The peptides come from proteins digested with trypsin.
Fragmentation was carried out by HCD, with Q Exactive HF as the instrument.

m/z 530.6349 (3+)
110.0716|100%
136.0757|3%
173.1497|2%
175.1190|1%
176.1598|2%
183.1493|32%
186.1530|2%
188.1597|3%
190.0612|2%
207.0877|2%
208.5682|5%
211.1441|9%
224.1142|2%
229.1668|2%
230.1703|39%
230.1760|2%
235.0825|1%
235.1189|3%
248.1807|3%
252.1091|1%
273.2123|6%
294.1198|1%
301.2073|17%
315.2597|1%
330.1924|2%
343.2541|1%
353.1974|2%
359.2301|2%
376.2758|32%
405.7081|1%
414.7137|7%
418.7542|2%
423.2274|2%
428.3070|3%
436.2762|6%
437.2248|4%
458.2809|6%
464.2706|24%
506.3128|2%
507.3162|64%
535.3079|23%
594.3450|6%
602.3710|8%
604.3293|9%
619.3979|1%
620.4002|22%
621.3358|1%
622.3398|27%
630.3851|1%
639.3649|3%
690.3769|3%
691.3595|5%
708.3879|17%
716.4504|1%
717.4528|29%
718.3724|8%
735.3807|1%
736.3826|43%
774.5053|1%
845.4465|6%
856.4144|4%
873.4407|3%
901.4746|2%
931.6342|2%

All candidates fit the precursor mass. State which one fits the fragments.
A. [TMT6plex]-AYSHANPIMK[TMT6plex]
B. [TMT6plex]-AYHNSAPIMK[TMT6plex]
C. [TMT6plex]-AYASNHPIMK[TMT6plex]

(C)

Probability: 0.99
Peak identities:
110.0716 → imm(H)
507.3162 → y2
736.3826 → b5
230.1703 → intact tag
376.2758 → y1
183.1493 → PI-CO internal
717.4528 → y4
622.3398 → b4
464.2706 → b2
535.3079 → b3
620.4002 → y3
708.3879 → a5
301.2073 → b1
211.1441 → PI internal
604.3293 → b4-H2O
718.3724 → b5-H2O
273.2123 → a1
845.4465 → a6
436.2762 → a2
594.3450 → a4
437.2248 → b6(2+)
856.4144 → b6-NH3
136.0757 → imm(Y)
873.4407 → b6
235.1189 → HP internal
359.2301 → y4(2+)
224.1142 → NH-CO internal
252.1091 → NH internal